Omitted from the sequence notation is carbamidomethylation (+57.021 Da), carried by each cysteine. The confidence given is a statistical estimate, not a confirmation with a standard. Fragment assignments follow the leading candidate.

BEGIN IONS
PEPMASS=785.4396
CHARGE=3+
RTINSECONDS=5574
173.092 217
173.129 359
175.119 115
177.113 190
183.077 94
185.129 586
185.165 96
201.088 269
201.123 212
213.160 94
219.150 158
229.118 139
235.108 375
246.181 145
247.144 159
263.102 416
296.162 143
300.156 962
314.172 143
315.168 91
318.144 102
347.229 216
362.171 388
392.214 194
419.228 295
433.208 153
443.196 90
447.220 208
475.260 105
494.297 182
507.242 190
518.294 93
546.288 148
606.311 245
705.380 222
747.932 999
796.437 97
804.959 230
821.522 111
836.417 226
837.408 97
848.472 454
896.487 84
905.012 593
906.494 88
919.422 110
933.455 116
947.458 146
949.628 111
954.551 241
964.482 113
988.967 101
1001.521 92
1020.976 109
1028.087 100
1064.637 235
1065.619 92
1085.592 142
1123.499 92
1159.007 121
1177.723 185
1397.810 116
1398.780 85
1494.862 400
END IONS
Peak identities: 747.932 y_13++; 300.156 b_3; 905.012 y_16++; 185.129 b_2; 848.472 y_15++; 263.102 internal-DF; 1494.862 y_13; 362.171 internal-DFV; 235.108 internal-DF-CO; 173.129 internal-LS-CO; 419.228 a_4; 954.551 y_17++; 1064.637 y_9; 804.959 y_14++; 347.229 y_3; 201.123 internal-LS; 447.220 b_4; 1177.723 y_10; 494.297 y_4; 247.144 internal-FV; 219.150 internal-FV-CO; 546.288 b_5; 246.181 y_2; 1085.592 y_19++; 229.118 internal-LD; 1397.810 y_12; 821.522 y_7; 318.144 internal-PGY; 1028.087 y_18++; 796.437 y_14-NH3++; 185.165 internal-VL-CO; 213.160 internal-VL; 518.294 a_5; 315.168 internal-LSN; 896.487 y_16-NH3++
Leading candidate: ALDFVLSNPGYIDKTLLFTVK (99%)
Modifications: none | Molecular formula: C112H176N24O31 | Monoisotopic mass: 2353.2933 Da | Precursor error: +1.5 ppm | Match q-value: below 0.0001 | Measured neutral mass: 2353.297 Da
Likely interfering peptide: EALM[+15.9949]TTVHAM[+15.9949]TATQMVVDGTSK, 3+, precursor 785.37. Ions: 201.088 b_2; 314.172 b_3; 392.214 y_4; 507.242 y_5; 606.311 y_6; 705.380 y_7; 836.417 y_8; 964.482 y_9

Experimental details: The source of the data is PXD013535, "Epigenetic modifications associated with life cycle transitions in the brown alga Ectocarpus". Sample organism: Ectocarpus siliculosus. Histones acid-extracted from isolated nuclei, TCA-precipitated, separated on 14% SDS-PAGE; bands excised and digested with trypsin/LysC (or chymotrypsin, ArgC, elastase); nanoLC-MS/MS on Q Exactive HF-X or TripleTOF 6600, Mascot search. Sample details: strain: Ec32; material: histones from isolated nuclei; extract: acid-extracted histones, SDS-PAGE gel band, protease digest. Cleaved with trypsin. The spectra come from Q Exactive HF-X, and fragmentation was by HCD.